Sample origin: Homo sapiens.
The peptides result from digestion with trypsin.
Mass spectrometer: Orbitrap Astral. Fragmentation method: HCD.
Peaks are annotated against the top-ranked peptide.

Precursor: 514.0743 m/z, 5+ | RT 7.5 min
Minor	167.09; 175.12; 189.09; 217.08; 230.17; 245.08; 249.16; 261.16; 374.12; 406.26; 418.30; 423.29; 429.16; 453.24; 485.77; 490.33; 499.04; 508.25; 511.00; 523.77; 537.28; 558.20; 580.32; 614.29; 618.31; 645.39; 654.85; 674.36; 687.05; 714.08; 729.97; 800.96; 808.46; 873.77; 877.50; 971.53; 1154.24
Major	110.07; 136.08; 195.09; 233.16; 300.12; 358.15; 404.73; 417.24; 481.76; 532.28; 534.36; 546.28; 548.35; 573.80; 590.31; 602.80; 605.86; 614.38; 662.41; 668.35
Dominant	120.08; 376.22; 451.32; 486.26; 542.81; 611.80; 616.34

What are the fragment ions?
451.32 (y_1 +K(+304.21)); 614.38 (y_2 +Y); 376.22 (y_3++ +H); 808.46 (y_4 +G); 404.73 (y_4++); 971.53 (y_5 +Y); 486.26 (y_5++); 542.81 (y_6++ +I); 616.34 (y_7++ +F); 534.36 (b_2 +TK(+304.21)); 417.24 (b_5++ +PSD); 481.76 (b_6++ +E); 546.28 (b_7++ +E); 611.80 (b_8++ +M); 668.35 (b_9++ +L); 537.28 (b_7-H2O++); 602.80 (b_8-H2O++); 167.09 (int. GH-CO); 195.09 (int. GH); 217.08 (int. DE-CO); 233.16 (int. LF-CO); 245.08 (int. DE); 261.16 (int. LF); 300.12 (int. PSD); 358.15 (int. YGH); 374.12 (int. DEE); 429.16 (int. PSDE); 558.20 (int. PSDEE); 110.07 (imm(H)); 120.08 (imm(F)); 136.08 (imm(Y))

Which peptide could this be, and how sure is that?
TK(+304.21)PSDEEMLFIYGHYK(+304.21)
Confidence: 99%

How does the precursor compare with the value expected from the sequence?
Referenced to the computed m/z of 514.0760, the error is -3.2 ppm.